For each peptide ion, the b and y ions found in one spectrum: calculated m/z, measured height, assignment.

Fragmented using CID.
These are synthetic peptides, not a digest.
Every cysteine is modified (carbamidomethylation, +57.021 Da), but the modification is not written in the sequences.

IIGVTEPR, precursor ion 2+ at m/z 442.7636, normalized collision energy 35
{175.119, 6} y1, {227.175, 30} b2, {272.172, 7} y2, {284.197, 6} b3, {383.265, 15} b4, {386.222, 6} y7^2+, {401.214, 4} y3, {484.313, 3} b5,
{502.262, 32} y4, {601.330, 3} y5, {613.356, 3} b6, {658.352, 100} y6, {771.436, 2} y7

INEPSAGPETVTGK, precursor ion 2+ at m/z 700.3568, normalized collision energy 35
{228.134, 8} b2, {305.182, 4} y3, {357.177, 26} b3, {394.711, 2} y8^2+, {404.250, 3} y4, {454.230, 1} b4, {473.746, 3} y10^2+, {505.298, 2} y5,
{522.272, 21} y11^2+, {586.793, 22} y12^2+, {612.299, 8} b6, {634.341, 4} y6, {643.815, 10} y13^2+, {669.320, 15} b7, {731.393, 11} y7, {788.415, 19} y8,
{859.452, 5} y9, {895.416, 2} b9, {946.484, 9} y10, {996.463, 2} b10, {1043.537, 100} y11, {1095.532, 4} b11, {1172.579, 9} y12, {1196.579, 1} b12

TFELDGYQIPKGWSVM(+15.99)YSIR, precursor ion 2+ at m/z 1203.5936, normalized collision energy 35
{538.298, 5} y4, {621.819, 5} y10^2+, {670.345, 2} y11^2+, {826.362, 5} b7, {871.434, 8} y7, {900.959, 43} y15^2+, {954.420, 10} b8, {958.472, 5} y16^2+,
{1015.014, 8} y17^2+, {1057.514, 8} y8, {1059.996, 10} b18^2+, {1067.504, 32} b9, {1079.536, 2} y18^2+, {1114.535, 20} y9, {1242.630, 2} y10, {1339.683, 100} y11,
{1349.674, 2} b12, {1452.767, 10} y12, {1535.753, 2} b13, {1580.825, 5} y13, {1800.910, 2} y15, {1868.889, 2} b16

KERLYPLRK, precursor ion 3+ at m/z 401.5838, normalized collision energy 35
{257.179, 29} y4^2+, {258.145, 8} b2, {338.711, 5} y5^2+, {345.700, 24} b5^2+, {395.253, 82} y6^2+, {414.246, 5} b3, {416.298, 8} y3, {473.303, 11} y7^2+,
{513.351, 68} y4, {527.330, 5} b4, {528.819, 29} b8^2+, {537.825, 100} y8^2+, {690.393, 8} b5

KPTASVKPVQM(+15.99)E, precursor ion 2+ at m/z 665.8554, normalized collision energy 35
{226.155, 11} b2, {295.096, 6} y2, {398.240, 5} b4, {405.248, 5} b8^2+, {423.154, 3} y3, {423.723, 2} y7^2+, {467.239, 2} y8^2+, {485.272, 5} b5,
{518.811, 13} b10^2+, {553.282, 3} y10^2+, {584.340, 27} b6, {592.329, 100} b11^2+, {601.808, 33} y11^2+, {619.276, 33} y5, {712.435, 22} b7, {747.371, 14} y6,
{846.439, 8} y7, {908.556, 14} b9, {933.471, 21} y8, {1004.508, 10} y9, {1036.615, 14} b10, {1105.556, 16} y10, {1183.650, 5} b11, {1202.609, 11} y11

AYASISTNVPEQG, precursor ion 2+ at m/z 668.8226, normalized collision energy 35
{204.098, 3} y2, {235.108, 2} b2, {306.145, 2} b3, {393.177, 4} b4, {430.193, 100} y4, {506.261, 11} b5, {529.262, 9} y5, {593.293, 15} b6,
{643.305, 5} y6, {694.341, 2} b7, {744.352, 8} y7, {808.384, 5} b8, {831.384, 31} y8, {907.452, 90} b9, {944.468, 5} y9, {1004.505, 1} b10,
{1031.500, 3} y10, {1133.547, 4} b11

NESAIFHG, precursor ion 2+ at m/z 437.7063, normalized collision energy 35
{213.098, 2} y2, {244.093, 45} b2, {316.164, 14} y6^2+, {331.125, 6} b3, {360.167, 15} y3, {380.685, 1} y7^2+, {400.190, 8} b7^2+, {402.162, 4} b4,
{473.251, 18} y4, {515.246, 4} b5, {544.288, 24} y5, {631.320, 100} y6, {760.362, 2} y7

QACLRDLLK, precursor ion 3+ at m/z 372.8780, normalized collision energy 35
{147.113, 25} y1, {200.103, 4} b2, {244.658, 1} y4^2+, {260.197, 16} y2, {315.163, 6} b5^2+, {322.708, 100} y5^2+, {373.281, 8} y3, {379.250, 69} y6^2+,
{429.219, 5} b7^2+, {459.266, 49} y7^2+, {485.761, 30} b8^2+, {488.308, 19} y4, {494.784, 13} y8^2+